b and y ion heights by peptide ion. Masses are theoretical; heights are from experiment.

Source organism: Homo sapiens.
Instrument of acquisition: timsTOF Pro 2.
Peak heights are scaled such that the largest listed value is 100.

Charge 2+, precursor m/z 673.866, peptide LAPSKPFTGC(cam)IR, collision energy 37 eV
288.203=95[y2] 850.424=18[y7] 978.519=100[y8] 1065.551=82[y9] 1162.604=23[y10]

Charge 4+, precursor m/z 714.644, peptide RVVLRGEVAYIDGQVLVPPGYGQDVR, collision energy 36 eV
274.187=23[y2] 494.746=46[y9++] 572.335=100[b10++] 628.877=22[b11++] 686.391=88[b12++]
714.902=81[b13++] 737.358=25[y6] 778.931=36[b14++] 794.379=47[y7] 828.465=11[b15++]
885.007=34[b16++] 891.432=30[y8] 934.541=26[b17++] 988.485=23[y9] 1200.637=26[y11]

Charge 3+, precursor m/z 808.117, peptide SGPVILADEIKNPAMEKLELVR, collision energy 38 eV
242.114=61[b3] 274.187=46[y2] 341.182=22[b4] 379.250=94[y6++] 454.266=58[b5]
509.292=37[y8++] 516.314=34[y4] 567.350=59[b6] 593.337=38[y10++] 619.343=56[b12++]
629.398=65[y5] 638.387=48[b7] 650.358=86[y11++] 703.388=28[b14++] 757.493=34[y6]
886.536=66[y7] 892.982=100[y15++] 928.501=25[y16++] 985.043=78[y17++] 995.541=70[b10]
1017.576=62[y8] 1041.585=40[y18++] 1088.613=59[y9] 1091.119=12[y19++] 1185.666=10[y10]
1299.709=11[y11] 1427.804=26[y12]

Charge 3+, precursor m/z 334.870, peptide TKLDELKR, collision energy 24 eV
303.214=46[y2] 387.229=43[y6++] 416.298=33[y3] 458.261=15[b4] 545.341=25[y4]
660.367=87[y5] 773.452=100[y6]

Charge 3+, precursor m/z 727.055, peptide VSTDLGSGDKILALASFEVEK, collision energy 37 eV
276.155=31[y2] 326.171=39[y5++] 375.224=12[y3] 403.182=38[b4] 504.266=54[y4]
516.266=14[b5] 537.277=66[b11++] 573.288=12[b6] 610.350=62[y11++] 629.338=32[b13++]
651.335=100[y5] 674.398=13[y12++] 738.367=95[y6] 803.938=28[y15++] 809.404=45[y7]
832.368=13[b9] 838.449=14[b17++] 922.488=27[y8] 946.504=49[y18++] 960.463=31[b10]
993.525=13[y9] 997.028=64[y19++] 1040.544=86[y20++] 1073.547=44[b11] 1106.609=12[y10]
1186.631=32[b12] 1219.693=29[y11] 1257.668=31[b13]

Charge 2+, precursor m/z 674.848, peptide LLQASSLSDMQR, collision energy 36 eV
426.271=52[b4] 434.218=87[y3] 549.245=34[y4] 636.277=63[y5] 749.361=65[y6]
836.393=61[y7] 923.425=37[y8] 994.462=63[y9] 1122.521=100[y10]

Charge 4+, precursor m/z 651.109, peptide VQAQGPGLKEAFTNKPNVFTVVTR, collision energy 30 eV
228.134=88[b2] 299.171=26[b3] 427.230=77[b4] 474.303=12[y4] 504.777=71[b10++]
516.795=77[y9++] 575.351=54[y5] 580.843=70[y10++] 637.864=54[y11++] 664.354=52[b13++]
688.388=28[y12++] 722.420=17[y6] 761.922=38[y13++] 797.441=74[y14++] 821.488=33[y7]
926.010=100[y16++] 935.531=13[y8] 982.552=26[y17++] 1032.584=33[y9] 1088.100=59[y20++]
1160.679=12[y10]

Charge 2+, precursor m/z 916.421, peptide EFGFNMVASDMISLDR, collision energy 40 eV
277.118=6[b2] 290.146=12[y2] 334.140=40[b3] 403.230=31[y3] 481.208=6[b4]
490.262=56[y4] 595.251=12[b5] 603.346=31[y5] 726.292=35[b6] 734.387=28[y6]
825.360=19[b7] 849.413=6[y7] 896.397=6[b8] 936.445=31[y8] 1007.483=100[y9]
1106.551=23[y10] 1237.592=30[y11] 1342.581=15[b12] 1351.634=16[y12] 1555.724=27[y14]

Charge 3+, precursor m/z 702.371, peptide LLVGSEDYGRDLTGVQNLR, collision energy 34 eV
227.175=35[b2] 402.246=24[y3] 470.297=25[b5] 530.305=6[y4] 586.331=53[y10++]
599.340=13[b6] 614.841=11[y11++] 629.373=5[y5] 686.394=20[y6] 696.373=63[y12++]
714.367=12[b7] 753.887=67[y13++] 787.442=11[y7] 818.408=5[y14++] 861.924=18[y15++]
890.435=100[y16++] 900.526=5[y8] 939.969=80[y17++] 996.511=19[y18++] 1015.553=22[y9]
1205.580=12[b11]

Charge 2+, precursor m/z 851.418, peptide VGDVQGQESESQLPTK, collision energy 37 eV
272.124=53[b3] 345.213=47[y3] 371.193=41[b4] 458.297=100[y4] 499.251=59[b5]
556.273=23[b6] 673.388=35[y6] 684.331=17[b7] 802.430=29[y7] 813.374=10[b8]
889.463=16[y8] 900.406=24[b9] 1018.505=69[y9] 1029.448=9[b10] 1116.480=44[b11]
1146.564=27[y10] 1203.585=36[y11] 1244.539=30[b12] 1331.644=39[y12] 1357.623=8[b13]

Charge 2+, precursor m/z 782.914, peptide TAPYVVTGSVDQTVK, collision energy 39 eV
270.145=7[b3] 347.229=26[y3] 433.208=11[b4] 475.287=21[y4] 532.277=14[b5]
590.314=16[y5] 631.345=15[b6] 689.383=29[y6] 732.393=20[b7] 776.415=31[y7]
833.436=17[y8] 934.484=100[y9] 975.515=3[b10] 1033.552=51[y10] 1132.621=26[y11]
1218.600=9[b12] 1295.684=8[y12] 1319.648=4[b13] 1392.737=6[y13]